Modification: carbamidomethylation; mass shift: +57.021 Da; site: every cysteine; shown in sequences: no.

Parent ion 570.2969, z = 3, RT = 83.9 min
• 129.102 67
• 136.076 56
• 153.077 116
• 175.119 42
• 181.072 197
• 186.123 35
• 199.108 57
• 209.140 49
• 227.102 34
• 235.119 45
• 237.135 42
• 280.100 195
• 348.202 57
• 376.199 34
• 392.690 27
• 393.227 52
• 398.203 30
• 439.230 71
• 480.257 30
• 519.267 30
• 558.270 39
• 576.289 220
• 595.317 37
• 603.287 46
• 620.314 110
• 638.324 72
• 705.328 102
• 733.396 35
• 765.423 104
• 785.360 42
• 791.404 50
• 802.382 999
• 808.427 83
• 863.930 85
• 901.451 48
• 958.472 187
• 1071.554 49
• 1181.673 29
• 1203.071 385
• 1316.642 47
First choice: (+43.01)-HVLSGTLGVPEHTYR (confidence 0.90)
PTMs: carbamylation on the N-terminus
Monoisotopic mass: 1707.8693 Da
Mass error: -0.2 ppm
Share of listed intensity explained: 68%
Cleavages seen: 11 of 14
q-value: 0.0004
Measured neutral mass: 1707.869 Da
Fragment matches: {"y6+": 802.382, "y4+": 576.289, "b1+": 181.072, "y8+": 958.472, "a1+": 153.077, "b6-H2O+": 620.314, "y5+": 705.328, "b8+": 808.427, "b6+": 638.324, "y3+": 439.230, "internal PE-CO": 199.108, "imm(Y)": 136.076, "b3+": 393.227, "y9+": 1071.554, "y7+": 901.451, "y12+": 1316.642, "y1+": 175.119, "y6-NH3+": 785.360, "y4-H2O+": 558.270, "b7-H2O+": 733.396, "internal PE": 227.102, "b4+": 480.257, "b5-H2O+": 519.267, "y6-H2O++": 392.690}

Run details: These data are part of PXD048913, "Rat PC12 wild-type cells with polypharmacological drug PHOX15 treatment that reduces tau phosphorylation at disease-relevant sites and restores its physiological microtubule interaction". In terms of species, the sample is from Rattus norvegicus. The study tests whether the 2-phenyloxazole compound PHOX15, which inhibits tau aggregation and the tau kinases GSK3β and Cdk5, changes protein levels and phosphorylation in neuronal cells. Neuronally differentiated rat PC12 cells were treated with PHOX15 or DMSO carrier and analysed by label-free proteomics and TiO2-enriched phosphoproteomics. The digestion used trypsin. The experiment used Q Exactive as its mass spectrometer.